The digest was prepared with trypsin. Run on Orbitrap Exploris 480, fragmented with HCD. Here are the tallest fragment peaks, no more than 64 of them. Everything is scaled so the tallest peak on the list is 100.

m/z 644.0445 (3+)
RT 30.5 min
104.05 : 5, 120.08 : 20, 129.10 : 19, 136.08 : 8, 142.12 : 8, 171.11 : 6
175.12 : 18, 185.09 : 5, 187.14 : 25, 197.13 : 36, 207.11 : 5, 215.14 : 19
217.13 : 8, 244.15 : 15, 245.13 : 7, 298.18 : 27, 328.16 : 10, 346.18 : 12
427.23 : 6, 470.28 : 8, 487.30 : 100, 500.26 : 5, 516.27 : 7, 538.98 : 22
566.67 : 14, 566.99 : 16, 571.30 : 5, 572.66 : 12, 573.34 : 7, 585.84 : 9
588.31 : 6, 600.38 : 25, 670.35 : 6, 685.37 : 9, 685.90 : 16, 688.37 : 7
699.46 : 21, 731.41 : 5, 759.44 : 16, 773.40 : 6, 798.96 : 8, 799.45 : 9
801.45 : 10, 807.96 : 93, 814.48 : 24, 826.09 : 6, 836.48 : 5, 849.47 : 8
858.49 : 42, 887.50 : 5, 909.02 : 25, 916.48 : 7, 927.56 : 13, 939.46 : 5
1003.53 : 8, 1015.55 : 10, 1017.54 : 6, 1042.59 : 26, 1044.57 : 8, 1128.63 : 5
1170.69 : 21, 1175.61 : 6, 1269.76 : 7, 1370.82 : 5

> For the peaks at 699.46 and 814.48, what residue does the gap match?
The gap equals 115.02 and corresponds to aspartate (D), which has a residue mass of 115.03.

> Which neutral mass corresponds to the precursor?
That works out to 1929.112 Da: (m/z − 1.00728) × 3.

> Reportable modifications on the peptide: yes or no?
None to report.

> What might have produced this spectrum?
- ITTPFTVKDIDVLPSKR (0.90)

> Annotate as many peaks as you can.
y1 (175.12), y4 (487.30), y4^2 (244.15), y5 (600.38), y6 (699.46), y7 (814.48), y8 (927.56), y9 (1042.59), y10 (1170.69), y10^2 (585.84), y11 (1269.76), y12^2 (685.90), y13^2 (759.44), y14^2 (807.96), y14^3 (538.98), y15^2 (858.49), y15^3 (572.66), y16^2 (909.02), b2 (215.14), y4-NH3 (470.28), y14-H2O^2 (798.96), y14-NH3^2 (799.45), b2-H2O (197.13), b3-H2O (298.18), a2 (187.14), int(PS) (185.09), int(PF-CO) (217.13), int(PF) (245.13), int(TPF-H2O) (328.16), int(TPF) (346.18), int(PFTVK) (573.34), int(PFTVKD) (688.37), imm F (120.08)